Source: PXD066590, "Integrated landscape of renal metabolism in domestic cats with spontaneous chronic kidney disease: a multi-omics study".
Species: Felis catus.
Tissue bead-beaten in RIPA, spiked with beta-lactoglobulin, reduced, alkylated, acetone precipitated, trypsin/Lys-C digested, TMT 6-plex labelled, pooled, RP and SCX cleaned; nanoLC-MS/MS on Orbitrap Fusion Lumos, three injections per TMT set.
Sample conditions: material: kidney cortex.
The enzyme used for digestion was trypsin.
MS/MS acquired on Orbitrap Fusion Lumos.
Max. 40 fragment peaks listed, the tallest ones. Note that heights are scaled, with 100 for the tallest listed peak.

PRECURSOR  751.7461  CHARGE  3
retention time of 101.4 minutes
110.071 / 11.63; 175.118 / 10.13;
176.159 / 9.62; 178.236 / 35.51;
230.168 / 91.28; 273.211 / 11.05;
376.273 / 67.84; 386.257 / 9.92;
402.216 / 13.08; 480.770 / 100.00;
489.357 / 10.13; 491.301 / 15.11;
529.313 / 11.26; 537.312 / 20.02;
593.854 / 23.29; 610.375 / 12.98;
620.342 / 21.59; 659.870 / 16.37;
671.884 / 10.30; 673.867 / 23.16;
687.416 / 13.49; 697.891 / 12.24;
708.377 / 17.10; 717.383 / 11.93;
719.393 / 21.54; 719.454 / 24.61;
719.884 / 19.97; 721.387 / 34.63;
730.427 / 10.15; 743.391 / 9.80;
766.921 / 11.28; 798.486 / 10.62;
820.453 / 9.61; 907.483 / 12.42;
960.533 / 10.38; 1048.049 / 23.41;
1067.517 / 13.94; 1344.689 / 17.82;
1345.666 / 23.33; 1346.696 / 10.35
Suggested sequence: [TMT6plex]-EK[TMT6plex]EDLLC[Carbamidomethyl]SVTEDK[TMT6plex] (confident)
Mods: a TMT 6/10/11-plex tag on the N-terminus, a TMT 6/10/11-plex tag on K2, carbamidomethylation on C7 and a TMT 6/10/11-plex tag on K13
Elemental formula: C88[13C]12H168N19[15N]3O33S
Calculated mass: 2252.2178 Da
Error: -0.6 ppm
Cleavages seen: 9 of 12
Observed mass: 2252.216 Da
Peak annotations:
110.071 / 11.63 "?"; 175.118 / 10.13 "?";
176.159 / 9.62 "?"; 178.236 / 35.51 "?";
230.168 / 91.28 "cleaved tag"; 273.211 / 11.05 "?";
376.273 / 67.84 "y1"; 386.257 / 9.92 "?";
402.216 / 13.08 "y5-NH3^2+"; 480.770 / 100.00 "b4^2+";
489.357 / 10.13 "?"; 491.301 / 15.11 "y2";
529.313 / 11.26 "?"; 537.312 / 20.02 "b5^2+";
593.854 / 23.29 "b6^2+"; 610.375 / 12.98 "?";
620.342 / 21.59 "y3"; 659.870 / 16.37 "?";
671.884 / 10.30 "?"; 673.867 / 23.16 "b7^2+";
687.416 / 13.49 "?"; 697.891 / 12.24 "?";
708.377 / 17.10 "b8-H2O^2+"; 717.383 / 11.93 "b8^2+";
719.393 / 21.54 "?"; 719.454 / 24.61 "?";
719.884 / 19.97 "?"; 721.387 / 34.63 "y4";
730.427 / 10.15 "?"; 743.391 / 9.80 "?";
766.921 / 11.28 "b9^2+"; 798.486 / 10.62 "?";
820.453 / 9.61 "y5"; 907.483 / 12.42 "y6";
960.533 / 10.38 "b4"; 1048.049 / 23.41 "?";
1067.517 / 13.94 "y7"; 1344.689 / 17.82 "?";
1345.666 / 23.33 "?"; 1346.696 / 10.35 "?"